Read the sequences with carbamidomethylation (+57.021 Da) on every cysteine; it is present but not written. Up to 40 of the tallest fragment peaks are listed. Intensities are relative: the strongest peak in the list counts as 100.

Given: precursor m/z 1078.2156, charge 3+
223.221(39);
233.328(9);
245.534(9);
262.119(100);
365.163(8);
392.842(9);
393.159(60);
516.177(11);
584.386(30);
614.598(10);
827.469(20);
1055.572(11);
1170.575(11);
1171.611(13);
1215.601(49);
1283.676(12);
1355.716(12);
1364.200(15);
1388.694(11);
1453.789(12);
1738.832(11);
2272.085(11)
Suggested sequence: [Carbamyl]-AFMIDGNVLDRLFTGNAALDDLNEPALKR, probability 0.40
Observed mass: 3231.625 Da
Fragment annotation:
223.221(39) n/a;
233.328(9) n/a;
245.534(9) n/a;
262.119(100) b2+;
365.163(8) a3+;
392.842(9) n/a;
393.159(60) b3+;
516.177(11) n/a;
584.386(30) y5+;
614.598(10) n/a;
827.469(20) y7+;
1055.572(11) y9+;
1170.575(11) n/a;
1171.611(13) y21++;
1215.601(49) n/a;
1283.676(12) y11+;
1355.716(12) y25-NH3++;
1364.200(15) y25++;
1388.694(11) b12+;
1453.789(12) n/a;
1738.832(11) n/a;
2272.085(11) n/a

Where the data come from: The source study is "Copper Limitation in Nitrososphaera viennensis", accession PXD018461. Sample organism: Nitrososphaera viennensis EN76. Sample details: strain: EN76; material: cells; treatment: copper limitation (TETA chelator); time: 13 days; extract: TRIzol protein extract. Digestion of the proteins employed trypsin. Spectrometer: Q Exactive Plus. The software merged each recognised isotope cluster into one peak at charge 1.